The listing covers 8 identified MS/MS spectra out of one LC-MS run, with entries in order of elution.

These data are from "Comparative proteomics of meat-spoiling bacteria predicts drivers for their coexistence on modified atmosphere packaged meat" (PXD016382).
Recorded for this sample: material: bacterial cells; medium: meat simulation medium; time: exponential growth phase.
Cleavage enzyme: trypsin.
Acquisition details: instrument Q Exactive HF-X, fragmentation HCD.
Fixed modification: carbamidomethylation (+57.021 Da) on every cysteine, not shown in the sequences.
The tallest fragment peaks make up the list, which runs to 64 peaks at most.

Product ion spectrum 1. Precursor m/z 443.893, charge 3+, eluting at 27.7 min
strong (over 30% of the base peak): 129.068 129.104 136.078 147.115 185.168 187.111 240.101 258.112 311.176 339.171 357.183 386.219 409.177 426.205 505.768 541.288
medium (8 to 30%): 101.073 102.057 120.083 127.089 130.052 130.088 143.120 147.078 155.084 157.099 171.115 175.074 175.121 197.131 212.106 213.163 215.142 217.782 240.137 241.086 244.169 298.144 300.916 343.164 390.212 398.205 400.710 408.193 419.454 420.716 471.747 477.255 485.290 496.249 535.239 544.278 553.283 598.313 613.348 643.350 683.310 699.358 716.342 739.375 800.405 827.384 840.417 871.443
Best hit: M[Oxidation]TAGITDKDYAK 90%
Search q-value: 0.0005
Species: Brochothrix thermosphacta
Fragment annotation: y1-H2O at 129.10, y1-NH3 at 130.09, imm. Y at 136.08, y1 at 147.12, y7(2+) at 420.72, y8(2+) at 477.26, y4 at 496.25, y9(2+) at 505.77, y10(2+) at 541.29, y6 at 739.38, y7 at 840.42

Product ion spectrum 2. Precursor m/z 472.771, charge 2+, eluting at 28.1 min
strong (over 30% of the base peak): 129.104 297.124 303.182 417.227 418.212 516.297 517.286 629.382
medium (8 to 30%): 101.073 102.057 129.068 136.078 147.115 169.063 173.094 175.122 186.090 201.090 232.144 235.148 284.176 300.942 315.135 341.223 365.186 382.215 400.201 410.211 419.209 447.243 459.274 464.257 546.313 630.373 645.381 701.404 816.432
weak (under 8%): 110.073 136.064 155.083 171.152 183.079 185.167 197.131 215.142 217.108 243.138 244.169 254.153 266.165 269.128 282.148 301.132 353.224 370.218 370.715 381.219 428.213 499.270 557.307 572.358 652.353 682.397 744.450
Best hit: EAVVVYHK 99%
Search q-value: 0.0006
Fragment annotation: a1 at 102.06, imm. H at 110.07, y1-H2O at 129.10, imm. Y at 136.08, y1 at 147.12, a2 at 173.09, b2-H2O at 183.08, b2 at 201.09, y2-H2O at 266.17, b3-H2O at 282.15, y2 at 284.18, b4-H2O at 381.22, y3 at 447.24, precursor-NH3(2+) at 464.26, y4 at 546.31, y5 at 645.38, y6 at 744.45
Further peaks fit a co-eluting peptide: EGQLVNAGR, charge 2, m/z 472.26; its peaks: y1 at 175.12, y2 at 232.14, y3 at 303.18, b3 at 315.14, y4 at 417.23, y5 at 516.30, y6 at 629.38

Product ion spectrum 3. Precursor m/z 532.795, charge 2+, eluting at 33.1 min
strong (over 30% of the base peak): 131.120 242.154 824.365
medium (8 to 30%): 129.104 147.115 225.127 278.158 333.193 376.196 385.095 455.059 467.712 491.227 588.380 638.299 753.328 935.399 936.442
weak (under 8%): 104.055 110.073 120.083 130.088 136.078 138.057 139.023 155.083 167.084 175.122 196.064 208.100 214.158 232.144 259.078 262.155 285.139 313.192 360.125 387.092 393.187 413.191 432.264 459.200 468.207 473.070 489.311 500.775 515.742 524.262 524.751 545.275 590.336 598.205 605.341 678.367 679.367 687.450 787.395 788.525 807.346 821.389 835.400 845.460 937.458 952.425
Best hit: EM[Oxidation]TVVLTQK 90%
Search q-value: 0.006
Species: Brochothrix thermosphacta
Fragment annotation: imm. M at 104.06, y1-NH3 at 130.09, y1 at 147.12, b2-H2O at 259.08, b3-H2O at 360.13, y4 at 489.31, y5 at 588.38, y6 at 687.45

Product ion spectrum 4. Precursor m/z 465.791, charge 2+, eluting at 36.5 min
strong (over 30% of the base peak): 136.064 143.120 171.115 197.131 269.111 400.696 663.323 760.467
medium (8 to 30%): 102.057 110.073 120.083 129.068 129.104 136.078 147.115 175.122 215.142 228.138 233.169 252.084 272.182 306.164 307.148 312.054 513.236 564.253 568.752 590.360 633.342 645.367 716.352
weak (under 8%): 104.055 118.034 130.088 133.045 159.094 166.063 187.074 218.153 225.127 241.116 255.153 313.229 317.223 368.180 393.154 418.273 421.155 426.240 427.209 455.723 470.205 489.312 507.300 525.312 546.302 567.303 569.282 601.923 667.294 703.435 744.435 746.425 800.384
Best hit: AVGLTATVAK 99%
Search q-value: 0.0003
Fragment annotation: y1-H2O at 129.10, y1-NH3 at 130.09, a2 at 143.12, y1 at 147.12, b2 at 171.12, y2 at 218.15, b3 at 228.14, y3 at 317.22, y4 at 418.27, y5 at 489.31, y6 at 590.36, y8 at 760.47

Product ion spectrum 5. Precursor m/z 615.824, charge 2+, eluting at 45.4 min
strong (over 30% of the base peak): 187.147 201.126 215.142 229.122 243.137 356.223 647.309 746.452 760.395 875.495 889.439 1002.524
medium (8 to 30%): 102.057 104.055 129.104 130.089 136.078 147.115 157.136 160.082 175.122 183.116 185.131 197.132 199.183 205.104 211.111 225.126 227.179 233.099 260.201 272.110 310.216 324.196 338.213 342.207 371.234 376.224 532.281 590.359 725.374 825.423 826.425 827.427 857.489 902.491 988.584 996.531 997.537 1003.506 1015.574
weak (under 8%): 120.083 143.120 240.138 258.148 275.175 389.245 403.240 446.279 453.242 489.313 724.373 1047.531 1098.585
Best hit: EVLEIDEVER 99%
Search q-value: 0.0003
Fragment annotation: a1 at 102.06, y1 at 175.12, a2 at 201.13, b2-H2O at 211.11, b2 at 229.12, b3-H2O at 324.20, b3 at 342.21, y3 at 403.24, b4-H2O at 453.24, y4 at 532.28, y5 at 647.31, y6 at 760.40, y7 at 889.44, y8 at 1002.52
Further peaks fit a co-eluting peptide: ELIEGVTITQK, charge 2, m/z 615.86; its peaks: y1 at 147.12, b2 at 243.14, y2 at 275.18, b3 at 356.22, y3 at 376.22, y4 at 489.31, y5 at 590.36, y7 at 746.45, y8 at 875.50, y9 at 988.58

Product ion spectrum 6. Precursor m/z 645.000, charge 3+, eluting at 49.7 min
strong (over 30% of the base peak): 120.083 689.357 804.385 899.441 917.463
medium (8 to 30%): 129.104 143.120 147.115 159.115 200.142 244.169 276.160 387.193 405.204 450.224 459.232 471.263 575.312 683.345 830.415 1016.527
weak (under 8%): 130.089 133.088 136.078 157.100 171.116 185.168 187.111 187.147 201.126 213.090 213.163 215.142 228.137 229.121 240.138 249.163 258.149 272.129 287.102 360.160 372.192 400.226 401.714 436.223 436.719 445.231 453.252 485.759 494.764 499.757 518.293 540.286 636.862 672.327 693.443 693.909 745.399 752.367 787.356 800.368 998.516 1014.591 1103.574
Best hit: VGDKAPDFSVLDNGLEEK 99%
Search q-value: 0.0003
Species: Brochothrix thermosphacta
Fragment annotation: imm. F at 120.08, a2 at 129.10, y1-NH3 at 130.09, internal GL-CO at 143.12, y1 at 147.12, b2 at 157.10, internal SV-CO at 159.12, internal GL at 171.12, internal VL-CO at 185.17, internal SV at 187.11, internal KA at 200.14, internal LD-CO at 201.13, internal PD at 213.09, internal VL at 213.16, internal LD at 229.12, y2-H2O at 258.15, b3 at 272.13, y2 at 276.16, internal DNG at 287.10, internal PDF at 360.16, internal GDKA at 372.19, y3-H2O at 387.19, b4 at 400.23, y3 at 405.20, b9-H2O(2+) at 450.22, b5-H2O at 453.25, b9(2+) at 459.23, b5 at 471.26, b10-H2O(2+) at 499.76, y4 at 518.29, y5 at 575.31, y6-NH3 at 672.33, b7 at 683.35, y6 at 689.36, y7-NH3 at 787.36, y7 at 804.39, b8 at 830.42, b9-H2O at 899.44, y8 at 917.46, b10-H2O at 998.52, b10 at 1016.53, y10 at 1103.57

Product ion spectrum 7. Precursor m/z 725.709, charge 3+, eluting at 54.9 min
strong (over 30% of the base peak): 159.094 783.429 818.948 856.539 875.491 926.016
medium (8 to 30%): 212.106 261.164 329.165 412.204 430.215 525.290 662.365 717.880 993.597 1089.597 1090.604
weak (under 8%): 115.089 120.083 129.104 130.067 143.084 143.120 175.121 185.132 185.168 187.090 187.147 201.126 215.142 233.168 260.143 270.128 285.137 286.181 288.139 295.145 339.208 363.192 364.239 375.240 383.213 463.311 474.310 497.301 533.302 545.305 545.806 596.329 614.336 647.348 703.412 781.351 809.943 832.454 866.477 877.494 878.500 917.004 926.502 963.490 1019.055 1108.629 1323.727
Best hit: FHLTIGDAQQTMEAVAVSEK 90%
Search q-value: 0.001
Species: Brochothrix thermosphacta
Fragment annotation: imm. F at 120.08, y1-H2O at 129.10, y2-NH3(2+) at 130.07, b2 at 285.14, y3 at 363.19, y5 at 533.30, y7 at 703.41, y8 at 832.45, y9 at 963.49

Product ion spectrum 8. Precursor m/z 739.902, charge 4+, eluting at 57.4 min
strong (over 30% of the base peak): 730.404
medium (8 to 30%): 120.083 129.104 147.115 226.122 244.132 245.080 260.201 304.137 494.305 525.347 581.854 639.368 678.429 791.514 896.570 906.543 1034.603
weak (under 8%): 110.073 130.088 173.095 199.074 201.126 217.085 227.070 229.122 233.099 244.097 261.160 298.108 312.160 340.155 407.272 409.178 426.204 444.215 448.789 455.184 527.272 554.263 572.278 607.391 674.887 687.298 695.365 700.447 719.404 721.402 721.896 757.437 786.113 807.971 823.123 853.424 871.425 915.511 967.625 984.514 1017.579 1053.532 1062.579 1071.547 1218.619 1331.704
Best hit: EDLDQSLLQYHPNLWHAPVGAVLVNK 90%
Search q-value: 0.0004
Species: Brochothrix thermosphacta
Fragment annotation: imm. H at 110.07, y1-H2O at 129.10, y1-NH3 at 130.09, y1 at 147.12, a2 at 217.09, b2-H2O at 227.07, y2-NH3 at 244.13, b2 at 245.08, y2 at 261.16, b3-H2O at 340.16, internal LDQS at 444.22, y9(2+) at 448.79, b4-H2O at 455.18, y7 at 700.45, y19(3+) at 719.40, y21(3+) at 786.11, y15(2+) at 807.97, y9 at 896.57